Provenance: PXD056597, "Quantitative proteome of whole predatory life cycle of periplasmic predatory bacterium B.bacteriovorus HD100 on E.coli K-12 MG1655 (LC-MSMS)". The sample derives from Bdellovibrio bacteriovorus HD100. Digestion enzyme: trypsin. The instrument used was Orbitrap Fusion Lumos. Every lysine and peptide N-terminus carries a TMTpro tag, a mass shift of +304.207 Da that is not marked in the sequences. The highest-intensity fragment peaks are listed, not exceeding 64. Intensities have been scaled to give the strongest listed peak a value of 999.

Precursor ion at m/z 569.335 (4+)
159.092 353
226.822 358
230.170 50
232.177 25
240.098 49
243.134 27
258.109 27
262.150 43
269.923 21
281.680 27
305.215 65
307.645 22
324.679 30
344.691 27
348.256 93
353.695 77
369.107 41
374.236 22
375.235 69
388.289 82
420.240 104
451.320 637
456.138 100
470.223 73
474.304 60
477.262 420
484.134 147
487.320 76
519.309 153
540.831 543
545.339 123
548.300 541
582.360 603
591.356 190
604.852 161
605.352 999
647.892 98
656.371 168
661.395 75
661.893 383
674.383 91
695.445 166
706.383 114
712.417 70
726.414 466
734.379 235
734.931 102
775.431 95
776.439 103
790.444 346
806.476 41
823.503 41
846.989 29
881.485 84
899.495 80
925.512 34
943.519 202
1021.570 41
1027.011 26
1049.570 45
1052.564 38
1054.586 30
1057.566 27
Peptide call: DVEKELEQLMK
Estimated confidence: near certain, 99%
PTMs: only the fixed ones
Molecular formula: C82[13C]21H175N17[15N]6O30S
Theoretical neutral mass: 2273.3123 Da
Share of listed intensity explained: 48%
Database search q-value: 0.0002
Protein match: Type II secretion system protein J (Bd1588, Q6MMN8)
Observed mass: 2273.311 Da
Ion assignments: y1 = 451.320 | y2 = 582.360 | y3 = 695.445 | y4 = 823.503 | b1 = 420.240 | b2 = 519.309 | b4(2+) = 540.831 | b5(2+) = 605.352 | b6(2+) = 661.893 | b7(2+) = 726.414 | b8(2+) = 790.444 | b9(2+) = 846.989 | y4-17 = 806.476 | internal EQ-18 = 240.098 | internal EL = 243.134 | internal EQ = 258.109 | tag ion = 305.215